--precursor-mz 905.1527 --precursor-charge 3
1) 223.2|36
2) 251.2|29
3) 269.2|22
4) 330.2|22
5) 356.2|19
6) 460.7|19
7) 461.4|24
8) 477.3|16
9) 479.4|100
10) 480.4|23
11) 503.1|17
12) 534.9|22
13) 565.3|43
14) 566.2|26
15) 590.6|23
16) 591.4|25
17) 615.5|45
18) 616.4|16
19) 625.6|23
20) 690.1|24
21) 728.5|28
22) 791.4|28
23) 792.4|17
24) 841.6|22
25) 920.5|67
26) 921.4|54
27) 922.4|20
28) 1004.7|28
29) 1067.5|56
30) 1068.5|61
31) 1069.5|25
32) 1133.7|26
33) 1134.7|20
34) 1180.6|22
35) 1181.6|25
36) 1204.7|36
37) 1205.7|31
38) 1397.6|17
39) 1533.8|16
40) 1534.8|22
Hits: {"HIQDAPEEFISELAEYLIK[+8.0142]PLNK[+8.0142]": "99%"}
Modified residues: a heavy SILAC label on K19 and a heavy SILAC label on K23
Intensity explained: 66%
From protein: E3 UFM1-protein ligase 1 (UFL1, O94874)
Location: 489-511
Species: Homo sapiens
Observed mass: 2712.436 Da
Stretches of unproven order: H1-I2, Q3-A5, P6-E7, S11-L13, P20-L21, N22-K23
Peak assignments:
223.2: a2
251.2: b2
269.2: y2
460.7: b8^2
479.4: y4
480.4: y4 M+1
503.1: y8^2
565.3: b5
615.5: y5
616.4: y5 M+1
625.6: b11-H2O^2
690.1: b12-H2O^2
728.5: y6
791.4: b7
792.4: b7 M+1
841.6: y7
920.5: b8
1004.7: y8
1067.5: b9
1133.7: y9
1134.7: y9 M+1
1180.6: b10
1204.7: y10
1205.7: y10 M+1
1533.8: y13

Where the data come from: Organism of origin: Homo sapiens. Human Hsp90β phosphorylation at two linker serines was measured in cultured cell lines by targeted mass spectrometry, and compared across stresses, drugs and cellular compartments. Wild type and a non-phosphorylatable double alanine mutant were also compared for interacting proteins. The data come from Orbitrap Fusion. Expect fragment mass errors of up to 0.5 m/z.